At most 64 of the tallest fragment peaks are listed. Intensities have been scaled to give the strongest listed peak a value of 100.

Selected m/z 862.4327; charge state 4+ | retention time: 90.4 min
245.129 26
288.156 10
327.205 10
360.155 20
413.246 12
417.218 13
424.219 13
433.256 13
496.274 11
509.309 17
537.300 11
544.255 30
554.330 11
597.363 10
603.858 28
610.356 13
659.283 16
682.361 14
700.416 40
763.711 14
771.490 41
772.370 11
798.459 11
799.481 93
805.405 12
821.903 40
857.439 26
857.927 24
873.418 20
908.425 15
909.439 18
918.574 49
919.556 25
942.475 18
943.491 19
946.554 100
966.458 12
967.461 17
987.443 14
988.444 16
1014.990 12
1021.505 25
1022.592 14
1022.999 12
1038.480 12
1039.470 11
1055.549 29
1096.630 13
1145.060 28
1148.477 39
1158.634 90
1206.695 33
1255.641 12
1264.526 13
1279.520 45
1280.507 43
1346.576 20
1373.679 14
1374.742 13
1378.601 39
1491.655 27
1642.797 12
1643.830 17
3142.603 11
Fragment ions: [(544.255, "y4"), (659.283, "y5"), (772.370, "y6"), (873.418, "y7"), (988.444, "y8"), (1148.477, "y9"), (1279.520, "y10"), (1378.601, "y11"), (1491.655, "y12"), (909.439, "y15^2"), (966.458, "y17^2"), (1022.999, "y18^2"), (1145.060, "y20^2"), (763.711, "y20^3"), (433.256, "b3"), (700.416, "b6"), (799.481, "b7"), (946.554, "b8"), (1158.634, "b10"), (771.490, "a7"), (857.927, "prec-H2O^4"), (245.129, "int. FP"), (327.205, "int. LNV"), (360.155, "int. FPD")]
Top candidate: YLRPVAVFPDPFLGGLNVLVMC[+57.0215]DTLDHEMK (90%)
Modified residues: carbamidomethylation on C22 | Error: -6.4 ppm | Share of listed intensity explained: 52% | Bonds covered: 17 of 29 | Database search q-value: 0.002 | Residues the ladder does not order: Y1-R3, P4-A6, P9-D10, P11-F12, L16-V18, H27-K30

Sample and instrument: Enzymatic digestion was performed using trypsin. Fragmentation = HCD.